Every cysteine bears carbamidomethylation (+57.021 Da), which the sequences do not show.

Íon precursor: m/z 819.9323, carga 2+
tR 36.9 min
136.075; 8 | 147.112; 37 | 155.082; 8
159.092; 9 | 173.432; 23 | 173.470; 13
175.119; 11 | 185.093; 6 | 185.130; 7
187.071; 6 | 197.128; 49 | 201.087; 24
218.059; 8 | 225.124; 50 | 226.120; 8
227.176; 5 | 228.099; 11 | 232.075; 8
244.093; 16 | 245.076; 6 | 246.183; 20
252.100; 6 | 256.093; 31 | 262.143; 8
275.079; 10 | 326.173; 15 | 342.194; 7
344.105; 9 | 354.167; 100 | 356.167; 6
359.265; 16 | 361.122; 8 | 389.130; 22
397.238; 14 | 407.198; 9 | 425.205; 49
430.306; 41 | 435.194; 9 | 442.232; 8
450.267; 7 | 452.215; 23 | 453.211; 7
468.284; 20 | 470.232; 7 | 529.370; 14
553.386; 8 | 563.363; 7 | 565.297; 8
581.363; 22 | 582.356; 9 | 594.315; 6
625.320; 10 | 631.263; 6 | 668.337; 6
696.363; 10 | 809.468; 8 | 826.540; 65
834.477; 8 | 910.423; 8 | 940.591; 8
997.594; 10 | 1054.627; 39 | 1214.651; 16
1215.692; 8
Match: [-17.0265]-QIEACGGNPSLVALVK (0.99)
Molecular formula: C71H119N19O23S | Monoisotopic mass: 1637.8447 Da | Error: +3.3 ppm | Intensity explained: 62% | Bonds covered: 12 of 15 | Protein: Geranylgeranyl pyrophosphate synthase (Ggps1, Q9WTN0) | Position in protein: 274-289 | Order not fixed by the main ion series: Q1-I2, P9-L11
Peaks accounted for:
136.075; 8 ? | 147.112; 37 y1 | 155.082; 8 ?
159.092; 9 ? | 173.432; 23 ? | 173.470; 13 ?
175.119; 11 ? | 185.093; 6 int(PS) | 185.130; 7 int(AL)
187.071; 6 ? | 197.128; 49 a2 | 201.087; 24 int(EA)
218.059; 8 int(CG) | 225.124; 50 b2 | 226.120; 8 ?
227.176; 5 ? | 228.099; 11 ? | 232.075; 8 int(AC)
244.093; 16 ? | 245.076; 6 ? | 246.183; 20 y2
252.100; 6 ? | 256.093; 31 ? | 262.143; 8 ?
275.079; 10 int(CGG) | 326.173; 15 a3 | 342.194; 7 ?
344.105; 9 ? | 354.167; 100 b3 | 356.167; 6 ?
359.265; 16 y3 | 361.122; 8 ? | 389.130; 22 ?
397.238; 14 ? | 407.198; 9 b4-H2O | 425.205; 49 b4
430.306; 41 y4 | 435.194; 9 ? | 442.232; 8 ?
450.267; 7 ? | 452.215; 23 ? | 453.211; 7 ?
468.284; 20 int(PSLVA) | 470.232; 7 ? | 529.370; 14 y5
553.386; 8 ? | 563.363; 7 ? | 565.297; 8 ?
581.363; 22 int(PSLVAL) | 582.356; 9 ? | 594.315; 6 ?
625.320; 10 ? | 631.263; 6 ? | 668.337; 6 ?
696.363; 10 ? | 809.468; 8 ? | 826.540; 65 y8
834.477; 8 ? | 910.423; 8 ? | 940.591; 8 y9
997.594; 10 y10 | 1054.627; 39 y11 | 1214.651; 16 y12
1215.692; 8 ?

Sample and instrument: Species sampled: Mus musculus. Sample details: material: cerebral cortex; treatment: naive (no nerve injury); fraction: 5. The proteins had been digested by trypsin. The instrument was Orbitrap Fusion, and the fragmentation method was HCD.